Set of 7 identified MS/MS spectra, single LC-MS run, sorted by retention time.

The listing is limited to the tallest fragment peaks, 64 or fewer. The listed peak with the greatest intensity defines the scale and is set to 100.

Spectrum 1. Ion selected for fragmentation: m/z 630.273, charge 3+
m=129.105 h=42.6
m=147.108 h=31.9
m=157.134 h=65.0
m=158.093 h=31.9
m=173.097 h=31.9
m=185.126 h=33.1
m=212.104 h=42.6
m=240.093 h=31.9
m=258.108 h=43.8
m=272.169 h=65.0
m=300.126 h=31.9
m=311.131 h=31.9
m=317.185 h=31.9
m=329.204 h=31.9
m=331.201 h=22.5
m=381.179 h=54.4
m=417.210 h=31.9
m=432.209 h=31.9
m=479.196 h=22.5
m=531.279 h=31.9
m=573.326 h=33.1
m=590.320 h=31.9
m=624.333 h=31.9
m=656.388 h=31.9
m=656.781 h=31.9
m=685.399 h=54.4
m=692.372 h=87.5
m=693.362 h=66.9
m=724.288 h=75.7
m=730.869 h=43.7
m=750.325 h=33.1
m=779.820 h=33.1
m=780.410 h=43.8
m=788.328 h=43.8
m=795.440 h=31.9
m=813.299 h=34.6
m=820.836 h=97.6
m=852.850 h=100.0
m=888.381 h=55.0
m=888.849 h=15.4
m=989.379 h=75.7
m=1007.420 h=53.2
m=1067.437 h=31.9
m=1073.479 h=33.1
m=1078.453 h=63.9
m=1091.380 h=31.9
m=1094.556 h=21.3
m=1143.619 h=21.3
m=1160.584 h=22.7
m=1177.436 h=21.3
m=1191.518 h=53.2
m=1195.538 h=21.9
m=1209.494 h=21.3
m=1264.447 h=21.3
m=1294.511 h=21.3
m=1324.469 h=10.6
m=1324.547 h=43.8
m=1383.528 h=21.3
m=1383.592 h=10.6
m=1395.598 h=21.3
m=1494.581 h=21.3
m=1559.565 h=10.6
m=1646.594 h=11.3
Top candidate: LAEQAERYDDMADSM(+15.99)K
Confidence in the match: 0.90
Also possible: none
Residues the ladder does not order: A5-R7, Y8-D9, M11-D13, S14-K16
Explained peaks:
y3: 381.18
y7: 813.30
y9: 1091.38
y12^2+: 724.29
y13^2+: 788.33
y14^2+: 852.85
y15^2+: 888.38
b2: 185.13
b10: 1191.52
y4-64: 432.21
y4-17^2+: 240.09
y13-17^2+: 779.82
b7-18: 780.41
a2: 157.13

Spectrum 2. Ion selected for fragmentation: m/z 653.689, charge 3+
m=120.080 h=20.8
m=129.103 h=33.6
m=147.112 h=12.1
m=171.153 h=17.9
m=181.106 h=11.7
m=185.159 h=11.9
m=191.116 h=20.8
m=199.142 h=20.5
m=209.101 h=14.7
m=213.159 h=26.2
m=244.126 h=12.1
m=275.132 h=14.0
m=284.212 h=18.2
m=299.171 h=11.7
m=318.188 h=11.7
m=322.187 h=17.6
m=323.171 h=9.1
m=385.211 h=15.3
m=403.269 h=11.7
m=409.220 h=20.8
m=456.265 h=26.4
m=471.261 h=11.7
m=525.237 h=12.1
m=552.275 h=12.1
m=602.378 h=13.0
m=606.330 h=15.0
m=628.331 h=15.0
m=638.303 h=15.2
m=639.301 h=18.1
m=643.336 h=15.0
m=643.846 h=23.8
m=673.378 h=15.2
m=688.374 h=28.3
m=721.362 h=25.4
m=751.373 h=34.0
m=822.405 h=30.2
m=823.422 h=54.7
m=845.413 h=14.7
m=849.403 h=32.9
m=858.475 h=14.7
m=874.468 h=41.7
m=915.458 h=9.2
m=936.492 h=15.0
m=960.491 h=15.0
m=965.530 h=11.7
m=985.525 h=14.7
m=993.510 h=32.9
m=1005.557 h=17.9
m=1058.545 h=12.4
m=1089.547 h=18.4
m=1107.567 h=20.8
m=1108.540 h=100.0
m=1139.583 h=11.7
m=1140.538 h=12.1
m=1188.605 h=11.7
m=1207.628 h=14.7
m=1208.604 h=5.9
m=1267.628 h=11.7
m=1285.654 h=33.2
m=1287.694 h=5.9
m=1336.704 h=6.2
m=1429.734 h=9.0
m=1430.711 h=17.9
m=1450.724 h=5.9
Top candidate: IVAFVGSPVEDNEKDLVK
Confidence in the match: 0.90
Also possible: none
From protein: 26S proteasome non-ATPase regulatory subunit 4 (LOC109111865, A0A8C1JPE9)
Residues the ladder does not order: I1-V2, A3-V5, G6-S7, D11-E13, K14-V17
Explained peaks:
y1: 147.11
y5: 602.38
y8: 960.49
y9: 1089.55
y10: 1188.61
y11: 1285.65
y11^2+: 643.34
y13: 1429.73
b2: 213.16
y1-18: 129.10
y11-18: 1267.63
imm. F: 120.08

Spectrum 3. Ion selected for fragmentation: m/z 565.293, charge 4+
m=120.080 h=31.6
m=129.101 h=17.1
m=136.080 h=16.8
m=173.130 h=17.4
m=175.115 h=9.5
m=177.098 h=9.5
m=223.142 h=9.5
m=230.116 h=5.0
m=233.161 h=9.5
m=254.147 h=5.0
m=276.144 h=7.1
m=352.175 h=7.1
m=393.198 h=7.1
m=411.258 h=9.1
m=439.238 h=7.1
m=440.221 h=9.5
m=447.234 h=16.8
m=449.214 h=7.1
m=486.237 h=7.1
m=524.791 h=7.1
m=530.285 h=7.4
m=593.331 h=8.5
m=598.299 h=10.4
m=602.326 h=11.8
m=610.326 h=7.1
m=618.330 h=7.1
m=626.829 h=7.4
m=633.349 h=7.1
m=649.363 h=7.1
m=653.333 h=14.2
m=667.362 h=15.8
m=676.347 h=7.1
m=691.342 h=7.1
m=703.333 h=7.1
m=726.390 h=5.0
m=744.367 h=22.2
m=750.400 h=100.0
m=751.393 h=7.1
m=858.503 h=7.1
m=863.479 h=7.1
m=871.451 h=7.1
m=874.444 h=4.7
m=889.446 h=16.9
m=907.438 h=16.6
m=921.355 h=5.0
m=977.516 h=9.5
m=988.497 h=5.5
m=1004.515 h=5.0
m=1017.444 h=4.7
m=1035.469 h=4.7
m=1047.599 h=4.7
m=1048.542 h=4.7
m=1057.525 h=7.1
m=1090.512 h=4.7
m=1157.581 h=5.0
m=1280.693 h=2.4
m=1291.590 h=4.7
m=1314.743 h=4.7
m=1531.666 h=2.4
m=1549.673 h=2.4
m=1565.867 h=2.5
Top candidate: GKFPDAAGYVGFANLPNQVHR
Confidence in the match: 0.90
Also possible: none
Residues the ladder does not order: G1-G8, G11-F12, P16-R21
Explained peaks:
y6: 750.40
y7: 863.48
y8: 977.52
y9^2+: 524.79
y11^2+: 626.83
b8: 744.37
b9: 907.44
y11-17^2+: 618.33
b6-18: 598.30
b10-18: 988.50
imm. F: 120.08

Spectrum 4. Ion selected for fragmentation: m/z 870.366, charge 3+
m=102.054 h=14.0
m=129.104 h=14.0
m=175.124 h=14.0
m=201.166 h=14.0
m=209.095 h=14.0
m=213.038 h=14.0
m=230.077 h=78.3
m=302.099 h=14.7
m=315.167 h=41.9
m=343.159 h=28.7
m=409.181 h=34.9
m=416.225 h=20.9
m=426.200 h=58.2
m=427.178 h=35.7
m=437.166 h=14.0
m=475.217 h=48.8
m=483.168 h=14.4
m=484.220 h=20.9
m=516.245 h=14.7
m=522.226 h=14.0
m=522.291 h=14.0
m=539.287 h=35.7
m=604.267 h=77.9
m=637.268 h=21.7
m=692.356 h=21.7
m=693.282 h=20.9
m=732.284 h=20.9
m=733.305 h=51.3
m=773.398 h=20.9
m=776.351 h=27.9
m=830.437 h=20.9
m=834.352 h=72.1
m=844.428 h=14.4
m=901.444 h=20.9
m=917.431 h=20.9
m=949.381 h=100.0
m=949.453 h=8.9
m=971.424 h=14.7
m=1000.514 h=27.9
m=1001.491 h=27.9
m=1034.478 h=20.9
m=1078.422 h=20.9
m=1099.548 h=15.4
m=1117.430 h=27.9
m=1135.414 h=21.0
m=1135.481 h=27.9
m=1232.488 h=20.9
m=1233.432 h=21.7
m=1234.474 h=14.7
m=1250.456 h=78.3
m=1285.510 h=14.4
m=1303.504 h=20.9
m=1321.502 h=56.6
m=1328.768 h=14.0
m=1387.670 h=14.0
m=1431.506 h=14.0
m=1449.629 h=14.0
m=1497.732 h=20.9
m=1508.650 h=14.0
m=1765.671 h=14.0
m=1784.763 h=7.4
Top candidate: DNLTLWTSDNQADGEDTEEGREN
Confidence in the match: 0.99
Also possible: none
Residues the ladder does not order: D1-N2, T4-T7, S8-Q11, D13-G14, G20-N23
Explained peaks:
y4: 475.22
y5: 604.27
y6: 733.31
y7: 834.35
y8: 949.38
y9: 1078.42
y11: 1250.46
y12: 1321.50
y16: 1765.67
b2: 230.08
b3: 343.16
b7: 844.43
y10-18: 1117.43
y11-17: 1233.43
y12-18: 1303.50
b4-18: 426.20
b4-17: 427.18
b5-18: 539.29
a3: 315.17
int(DGE): 302.10
imm. E: 102.05

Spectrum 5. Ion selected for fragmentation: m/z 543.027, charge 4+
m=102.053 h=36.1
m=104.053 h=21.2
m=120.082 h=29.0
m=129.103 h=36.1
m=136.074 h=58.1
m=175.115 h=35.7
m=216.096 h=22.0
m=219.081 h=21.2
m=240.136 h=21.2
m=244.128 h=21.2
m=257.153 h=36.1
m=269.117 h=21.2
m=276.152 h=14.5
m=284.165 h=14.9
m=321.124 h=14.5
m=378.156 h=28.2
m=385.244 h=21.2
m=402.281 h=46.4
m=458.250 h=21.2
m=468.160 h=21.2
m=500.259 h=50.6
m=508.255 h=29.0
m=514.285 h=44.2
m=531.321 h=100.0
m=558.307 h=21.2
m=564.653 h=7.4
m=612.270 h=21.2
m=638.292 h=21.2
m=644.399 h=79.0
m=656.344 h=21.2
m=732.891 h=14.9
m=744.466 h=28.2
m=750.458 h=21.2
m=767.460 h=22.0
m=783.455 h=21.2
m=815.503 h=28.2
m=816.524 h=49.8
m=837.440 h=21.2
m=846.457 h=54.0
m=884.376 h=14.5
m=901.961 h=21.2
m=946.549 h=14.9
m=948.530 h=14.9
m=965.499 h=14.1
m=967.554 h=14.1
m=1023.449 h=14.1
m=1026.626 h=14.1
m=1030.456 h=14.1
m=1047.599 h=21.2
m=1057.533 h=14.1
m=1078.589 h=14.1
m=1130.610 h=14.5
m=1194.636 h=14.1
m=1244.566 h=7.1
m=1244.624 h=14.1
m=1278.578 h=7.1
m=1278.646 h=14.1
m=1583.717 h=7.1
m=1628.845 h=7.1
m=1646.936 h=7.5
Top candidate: NATNVEQAFM(+15.99)TMAAEIKKR
Confidence in the match: 0.90
Also possible: none
Residues the ladder does not order: N1-F9, A14-R19
Explained peaks:
y6: 744.47
y7: 815.50
y8: 946.55
y9: 1047.60
y10: 1194.64
b6-17: 612.27
imm. M: 104.05
imm. F: 120.08

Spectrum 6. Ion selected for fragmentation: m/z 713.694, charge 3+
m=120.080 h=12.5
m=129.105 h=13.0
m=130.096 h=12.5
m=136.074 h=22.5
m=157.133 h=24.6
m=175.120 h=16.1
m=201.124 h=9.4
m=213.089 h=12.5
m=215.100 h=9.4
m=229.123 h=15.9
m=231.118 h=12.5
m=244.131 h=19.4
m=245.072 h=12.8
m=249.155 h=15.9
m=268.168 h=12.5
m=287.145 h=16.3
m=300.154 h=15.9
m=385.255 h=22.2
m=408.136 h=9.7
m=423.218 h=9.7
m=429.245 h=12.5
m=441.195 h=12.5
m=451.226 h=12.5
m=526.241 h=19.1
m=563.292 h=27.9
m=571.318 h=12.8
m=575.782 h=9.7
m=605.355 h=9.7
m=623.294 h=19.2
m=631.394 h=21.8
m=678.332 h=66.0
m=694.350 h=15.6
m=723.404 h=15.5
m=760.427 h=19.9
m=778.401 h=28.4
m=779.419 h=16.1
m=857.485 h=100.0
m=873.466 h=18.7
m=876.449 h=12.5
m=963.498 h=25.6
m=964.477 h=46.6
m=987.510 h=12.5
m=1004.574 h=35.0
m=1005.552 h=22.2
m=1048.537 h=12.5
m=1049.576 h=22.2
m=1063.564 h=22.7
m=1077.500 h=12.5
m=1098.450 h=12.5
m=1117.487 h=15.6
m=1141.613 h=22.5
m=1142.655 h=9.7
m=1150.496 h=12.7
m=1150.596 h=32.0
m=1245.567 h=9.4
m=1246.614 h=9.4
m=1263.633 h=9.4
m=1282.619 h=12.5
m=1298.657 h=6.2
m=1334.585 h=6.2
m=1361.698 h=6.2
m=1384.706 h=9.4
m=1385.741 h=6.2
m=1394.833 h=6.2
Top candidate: ALDEYYDKHFPEFVPLR
Confidence in the match: 0.99
Also possible: none
Residues the ladder does not order: A1-D3, E4-K8, F13-V14, P15-L16
Explained peaks:
y1: 175.12
y3: 385.26
y5: 631.39
y6: 760.43
y7: 857.49
y7^2+: 429.25
y8: 1004.57
y9: 1141.61
y9^2+: 571.32
b3: 300.15
b9-18: 1117.49
a2: 157.13
imm. F: 120.08
imm. Y: 136.07

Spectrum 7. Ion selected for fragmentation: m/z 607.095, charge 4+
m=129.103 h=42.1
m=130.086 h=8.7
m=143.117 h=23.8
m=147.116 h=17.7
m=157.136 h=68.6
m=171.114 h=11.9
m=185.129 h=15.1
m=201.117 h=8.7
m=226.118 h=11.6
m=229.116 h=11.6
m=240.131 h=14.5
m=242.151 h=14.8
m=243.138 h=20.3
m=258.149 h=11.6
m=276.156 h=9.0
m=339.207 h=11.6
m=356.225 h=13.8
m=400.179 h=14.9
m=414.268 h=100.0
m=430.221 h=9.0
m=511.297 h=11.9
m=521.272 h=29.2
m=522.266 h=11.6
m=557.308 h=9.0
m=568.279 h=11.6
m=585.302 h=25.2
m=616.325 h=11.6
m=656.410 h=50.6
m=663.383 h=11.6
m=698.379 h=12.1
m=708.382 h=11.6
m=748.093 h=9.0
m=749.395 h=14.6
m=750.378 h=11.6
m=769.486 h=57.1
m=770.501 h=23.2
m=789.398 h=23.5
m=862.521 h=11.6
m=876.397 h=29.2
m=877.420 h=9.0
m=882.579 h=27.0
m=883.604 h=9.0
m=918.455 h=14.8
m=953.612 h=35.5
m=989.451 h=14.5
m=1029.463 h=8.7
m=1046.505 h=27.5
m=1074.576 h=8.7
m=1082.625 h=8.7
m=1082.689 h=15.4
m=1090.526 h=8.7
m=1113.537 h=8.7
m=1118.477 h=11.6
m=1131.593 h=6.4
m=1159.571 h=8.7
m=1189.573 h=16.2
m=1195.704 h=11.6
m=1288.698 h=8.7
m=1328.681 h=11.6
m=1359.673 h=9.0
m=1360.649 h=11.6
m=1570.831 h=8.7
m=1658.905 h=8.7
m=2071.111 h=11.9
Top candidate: AIGISNFNREQIEAILNKPGLK
Confidence in the match: 0.90
Also possible: none
Residues the ladder does not order: A1-I2, S5-E13, N17-K18, P19-K22
Explained peaks:
y4: 414.27
y6: 656.41
y7: 769.49
y8: 882.58
y9: 953.61
y18: 2071.11
b2: 185.13
b3: 242.15
y1-18: 129.10
y1-17: 130.09
b20-18^2+: 1074.58
a2: 157.14

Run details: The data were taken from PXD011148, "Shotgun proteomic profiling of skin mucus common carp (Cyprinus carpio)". Species: Cyprinus carpio. Recorded for this sample: material: skin mucus; treatment: Ichthyophthirius multifiliis exposure by cohabitation; time: 9 days post-exposure; group: exposed 9 days. The digest was prepared with trypsin. Instrument for these spectra: TripleTOF 5600.